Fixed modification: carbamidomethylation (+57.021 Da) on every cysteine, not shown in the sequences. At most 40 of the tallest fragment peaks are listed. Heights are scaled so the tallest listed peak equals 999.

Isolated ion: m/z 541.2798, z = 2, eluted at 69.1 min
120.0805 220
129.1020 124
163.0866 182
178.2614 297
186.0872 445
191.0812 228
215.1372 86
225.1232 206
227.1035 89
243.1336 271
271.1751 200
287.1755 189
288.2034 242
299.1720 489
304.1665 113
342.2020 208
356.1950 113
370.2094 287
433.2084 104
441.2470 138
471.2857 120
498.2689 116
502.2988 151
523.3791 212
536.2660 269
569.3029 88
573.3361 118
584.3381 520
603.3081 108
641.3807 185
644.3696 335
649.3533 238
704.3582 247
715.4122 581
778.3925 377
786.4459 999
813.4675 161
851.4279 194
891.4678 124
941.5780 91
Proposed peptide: [+43.0058]-FIEIGSGTSK (0.90)
Formula: C47H76N12O17; Calculated monoisotopic mass: 1080.5451 Da; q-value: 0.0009; Protein match: RISC-loading complex subunit TARBP2 (Tarbp2, P97473); Observed mass: 1080.545 Da
Assignments:
| m/z | ion |
|---|---|
| 120.0805 | immonium F |
| 129.1020 | y1-H2O |
| 163.0866 | a1 |
| 191.0812 | b1 |
| 304.1665 | b2 |
| 433.2084 | b3 |
| 536.2660 | y6 |
| 603.3081 | b5 |
| 649.3533 | y7 |
| 778.3925 | y8 |
| 891.4678 | y9 |

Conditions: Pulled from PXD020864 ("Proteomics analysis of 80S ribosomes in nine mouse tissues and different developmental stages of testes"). The sample originates from Mus musculus. Recorded for this sample: material: testis; time: adult; extract: 80S ribosome (monosome) proteins. Digestion enzyme: trypsin. Precursors were fragmented using HCD; instrument: Orbitrap Fusion Lumos.